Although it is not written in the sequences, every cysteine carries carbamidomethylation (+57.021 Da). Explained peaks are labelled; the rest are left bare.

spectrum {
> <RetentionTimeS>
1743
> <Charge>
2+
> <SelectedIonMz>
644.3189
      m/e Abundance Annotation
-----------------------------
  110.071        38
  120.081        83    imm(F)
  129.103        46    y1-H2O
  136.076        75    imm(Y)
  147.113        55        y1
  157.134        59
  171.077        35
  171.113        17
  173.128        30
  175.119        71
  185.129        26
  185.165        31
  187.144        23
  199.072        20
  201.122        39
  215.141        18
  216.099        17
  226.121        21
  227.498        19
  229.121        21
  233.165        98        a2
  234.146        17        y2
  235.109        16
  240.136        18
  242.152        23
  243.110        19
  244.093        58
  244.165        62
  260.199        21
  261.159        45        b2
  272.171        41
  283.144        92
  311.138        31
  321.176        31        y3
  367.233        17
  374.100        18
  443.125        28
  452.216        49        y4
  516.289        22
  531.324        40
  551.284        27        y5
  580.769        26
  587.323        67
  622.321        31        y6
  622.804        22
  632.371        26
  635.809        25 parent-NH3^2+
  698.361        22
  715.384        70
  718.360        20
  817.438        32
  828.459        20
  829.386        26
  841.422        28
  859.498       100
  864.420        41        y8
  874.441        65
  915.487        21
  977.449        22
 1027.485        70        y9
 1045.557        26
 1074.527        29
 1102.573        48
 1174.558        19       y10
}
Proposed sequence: IFYNQAVMSSK (very strong, 99%)
Modified residues: none | Chemical formula: C58H90N14O17S | Monoisotopic mass: 1286.6329 Da | Precursor mass error: -7.5 ppm | Bond coverage: 9 of 10 | Precursor neutral mass: 1286.623 Da

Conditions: This one is from Bos taurus. Sample conditions: strain: Holstein; material: rumen epithelium. Protein digestion was performed with trypsin. Mass spectrometer: Q Exactive HF. Fragmentation method: HCD.